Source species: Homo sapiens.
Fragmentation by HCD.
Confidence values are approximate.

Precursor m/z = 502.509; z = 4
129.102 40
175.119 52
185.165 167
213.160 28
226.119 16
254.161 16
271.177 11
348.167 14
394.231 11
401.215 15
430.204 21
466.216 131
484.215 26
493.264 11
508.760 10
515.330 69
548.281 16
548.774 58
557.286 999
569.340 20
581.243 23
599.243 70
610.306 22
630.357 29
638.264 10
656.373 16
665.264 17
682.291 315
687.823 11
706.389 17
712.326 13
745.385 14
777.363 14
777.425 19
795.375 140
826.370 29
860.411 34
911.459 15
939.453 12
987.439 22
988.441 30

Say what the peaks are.
175.12 -> y1, 515.33 -> y4, 630.36 -> y5, 745.39 -> y6, 860.41 -> y7, 508.76 -> y8 2+, 557.29 -> y9 2+, 213.16 -> b2, 271.18 -> y2-NH3, 548.28 -> y9-H2O 2+, 548.77 -> y9-NH3 2+, 185.17 -> a2, 254.16 -> int(PR), 430.20 -> int(TDGR), 466.22 -> int(DGRH), 484.22 -> int(DPRD), 599.24 -> int(PRDDD), 712.33 -> int(PRDDDL)

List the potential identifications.
* VITDGRHDPRDDDLNLR (confidence 0.99)